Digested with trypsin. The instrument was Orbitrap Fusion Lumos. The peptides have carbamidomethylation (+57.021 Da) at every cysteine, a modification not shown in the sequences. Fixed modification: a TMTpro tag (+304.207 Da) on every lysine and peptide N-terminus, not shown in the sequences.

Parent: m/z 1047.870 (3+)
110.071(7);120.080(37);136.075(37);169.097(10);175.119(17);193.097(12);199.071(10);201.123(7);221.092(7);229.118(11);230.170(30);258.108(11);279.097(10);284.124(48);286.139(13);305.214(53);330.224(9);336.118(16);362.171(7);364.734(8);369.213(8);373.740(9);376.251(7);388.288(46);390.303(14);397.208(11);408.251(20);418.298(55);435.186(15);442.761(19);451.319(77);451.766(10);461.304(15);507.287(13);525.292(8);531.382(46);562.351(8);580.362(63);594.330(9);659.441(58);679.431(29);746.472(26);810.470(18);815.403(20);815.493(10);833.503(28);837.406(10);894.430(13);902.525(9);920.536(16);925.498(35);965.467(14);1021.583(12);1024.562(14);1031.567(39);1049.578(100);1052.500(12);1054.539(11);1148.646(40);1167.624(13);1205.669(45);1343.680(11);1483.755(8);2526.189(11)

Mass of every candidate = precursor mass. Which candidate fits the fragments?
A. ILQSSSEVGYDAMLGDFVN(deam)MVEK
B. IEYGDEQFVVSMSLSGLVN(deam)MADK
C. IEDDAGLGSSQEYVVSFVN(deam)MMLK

It is A, ILQSSSEVGYDAMLGDFVN(deam)MVEK.

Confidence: 99%
Peak assignments: F immonium 120.08, Y immonium 136.08, int. GY-CO 193.10, int. EV-CO 201.12, int. GY 221.09, int. EV 229.12, int. YD 279.10, int. EVG 286.14, cleaved tag 305.21, int. GYD 336.12, int. DFV 362.17, a(1) 390.30, b(1) 418.30, int. VGYD 435.19, y(1) 451.32, b(2) 531.38, y(2)-H2O 562.35, y(2) 580.36, b(3) 659.44, y(3) 679.43, b(4) 746.47, y(4) 810.47, b(5)-H2O 815.49, b(5) 833.50, b(6)-H2O 902.53, b(6) 920.54, y(5) 925.50, a(7) 1021.58, y(6) 1024.56, b(7)-H2O 1031.57, b(7) 1049.58, b(8) 1148.65, b(9) 1205.67, y(9) 1343.68, b(11) 1483.76